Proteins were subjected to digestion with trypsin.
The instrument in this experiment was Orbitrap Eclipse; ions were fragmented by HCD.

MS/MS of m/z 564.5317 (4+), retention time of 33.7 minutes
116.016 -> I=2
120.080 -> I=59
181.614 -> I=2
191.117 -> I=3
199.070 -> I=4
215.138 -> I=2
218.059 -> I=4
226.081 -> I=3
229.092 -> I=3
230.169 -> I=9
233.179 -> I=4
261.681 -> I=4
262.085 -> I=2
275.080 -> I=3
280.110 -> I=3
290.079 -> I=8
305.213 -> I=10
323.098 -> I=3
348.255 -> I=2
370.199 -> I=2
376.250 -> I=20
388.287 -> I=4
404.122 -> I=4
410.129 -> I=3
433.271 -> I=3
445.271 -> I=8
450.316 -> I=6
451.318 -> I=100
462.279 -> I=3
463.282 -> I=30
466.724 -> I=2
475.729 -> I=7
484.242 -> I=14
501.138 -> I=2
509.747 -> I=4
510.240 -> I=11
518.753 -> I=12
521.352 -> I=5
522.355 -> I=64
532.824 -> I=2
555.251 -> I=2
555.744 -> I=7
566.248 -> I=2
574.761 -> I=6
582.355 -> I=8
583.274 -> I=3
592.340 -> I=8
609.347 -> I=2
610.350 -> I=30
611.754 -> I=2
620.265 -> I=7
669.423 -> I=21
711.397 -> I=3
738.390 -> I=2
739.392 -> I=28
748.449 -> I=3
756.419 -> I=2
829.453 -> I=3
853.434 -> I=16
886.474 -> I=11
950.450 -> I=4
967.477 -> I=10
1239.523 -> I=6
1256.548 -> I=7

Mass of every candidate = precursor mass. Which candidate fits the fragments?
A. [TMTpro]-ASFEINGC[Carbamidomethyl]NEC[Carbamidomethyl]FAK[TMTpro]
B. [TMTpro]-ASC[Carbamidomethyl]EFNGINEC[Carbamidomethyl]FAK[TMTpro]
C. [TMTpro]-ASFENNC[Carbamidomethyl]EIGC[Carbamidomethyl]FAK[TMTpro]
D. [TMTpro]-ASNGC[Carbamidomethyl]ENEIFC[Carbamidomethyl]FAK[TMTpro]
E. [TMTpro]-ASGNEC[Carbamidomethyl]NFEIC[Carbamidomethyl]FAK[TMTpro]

C
The matched b and y ions number 9 for A, 7 for B, 13 for C, 7 for D and 7 for E.

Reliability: 0.99
Ion assignments:
  120.080 imm F
  218.059 internal-GC[Carbamidomethyl]
  229.092 internal-NN
  261.681 y2^2+
  262.085 internal-C[Carbamidomethyl]E-CO
  275.080 internal-NC[Carbamidomethyl]
  290.079 internal-C[Carbamidomethyl]E
  305.213 whole tag
  348.255 a1
  376.250 b1
  404.122 internal-NC[Carbamidomethyl]E
  445.271 b2-H2O
  451.318 y1
  463.282 b2
  522.355 y2
  582.355 a3
  592.340 b3-H2O
  610.350 b3
  669.423 y3
  711.397 a4
  739.392 b4
  829.453 y4
  853.434 b5
  886.474 y5
  950.450 b6-NH3
  967.477 b6
  1239.523 b8-NH3
  1256.548 b8